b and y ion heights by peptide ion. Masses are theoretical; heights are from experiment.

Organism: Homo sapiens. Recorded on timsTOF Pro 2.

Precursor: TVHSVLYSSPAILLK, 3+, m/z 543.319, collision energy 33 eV
(260.197, 50)(y2) (327.731, 45)(y6^2+) (338.182, 38)(b3) (373.281, 40)(y3)
(425.214, 46)(b4) (444.235, 39)(b8^2+) (486.365, 30)(y4) (487.751, 48)(b9^2+)
(524.283, 100)(b5) (557.402, 43)(y5) (637.367, 88)(b6) (654.455, 72)(y6)
(741.422, 20)(b14^2+) (741.487, 41)(y7) (800.430, 38)(b7) (828.519, 21)(y8)
(887.462, 41)(b8) (974.494, 4)(b9) (1071.547, 22)(b10) (1255.668, 19)(b12)

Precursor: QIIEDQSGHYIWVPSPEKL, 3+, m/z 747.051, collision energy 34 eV
(287.166, 52)(y5^2+) (335.692, 88)(y6^2+) (486.292, 25)(y4) (670.377, 100)(y6)
(684.869, 63)(y11^2+) (735.854, 59)(b12^2+) (769.445, 13)(y7) (820.925, 70)(y14^2+)
(878.439, 43)(y15^2+) (942.960, 12)(y16^2+) (999.502, 99)(y17^2+) (1008.474, 27)(b9)
(1068.609, 49)(y9) (1425.753, 30)(y12)

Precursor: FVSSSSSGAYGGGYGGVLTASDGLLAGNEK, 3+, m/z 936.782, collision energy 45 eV
(247.144, 8)(b2) (276.155, 8)(y2) (316.174, 1)(y6^2+) (334.176, 29)(b3)
(390.198, 13)(y3) (421.208, 22)(b4) (447.220, 49)(y4) (502.256, 9)(y10^2+)
(508.240, 15)(b5) (518.257, 51)(y5) (537.775, 10)(y11^2+) (588.299, 7)(y12^2+)
(595.272, 19)(b6) (631.341, 45)(y6) (644.841, 19)(y13^2+) (682.304, 14)(b7)
(694.375, 10)(y14^2+) (722.886, 10)(y15^2+) (739.326, 10)(b8) (744.425, 21)(y7)
(751.396, 12)(y16^2+) (801.446, 42)(y8) (810.363, 50)(b9) (832.928, 11)(y17^2+)
(889.950, 7)(y19^2+) (916.473, 37)(y9) (918.460, 14)(y20^2+) (973.426, 14)(b10)
(999.992, 13)(y21^2+) (1003.505, 58)(y10) (1030.448, 16)(b11) (1035.510, 2)(y22^2+)
(1064.021, 9)(y23^2+) (1074.543, 68)(y11) (1087.469, 14)(b12) (1107.537, 1)(y24^2+)
(1144.491, 21)(b13) (1151.053, 10)(y25^2+) (1175.590, 100)(y12) (1238.085, 11)(y27^2+)
(1281.601, 7)(y28^2+) (1288.674, 35)(y13) (1307.554, 17)(b14) (1364.575, 14)(b15)
(1387.743, 7)(y14) (1421.597, 19)(b16) (1444.764, 6)(y15) (1501.786, 10)(y16)
(1520.665, 20)(b17) (1633.749, 8)(b18) (1664.849, 5)(y17)

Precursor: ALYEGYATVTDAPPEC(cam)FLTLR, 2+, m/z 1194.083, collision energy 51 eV
(288.203, 58)(y2) (348.192, 80)(b3) (389.251, 69)(y3) (502.335, 84)(y4)
(534.256, 59)(b5) (649.403, 72)(y5) (697.319, 51)(b6) (768.356, 10)(b7)
(869.404, 100)(b8) (968.472, 38)(b9) (1035.529, 30)(y8) (1069.520, 36)(b10)
(1132.582, 60)(y9) (1184.547, 78)(b11) (1203.619, 44)(y10) (1255.584, 63)(b12)
(1352.637, 70)(b13) (1419.694, 86)(y12) (1619.810, 52)(y14) (1690.847, 34)(y15)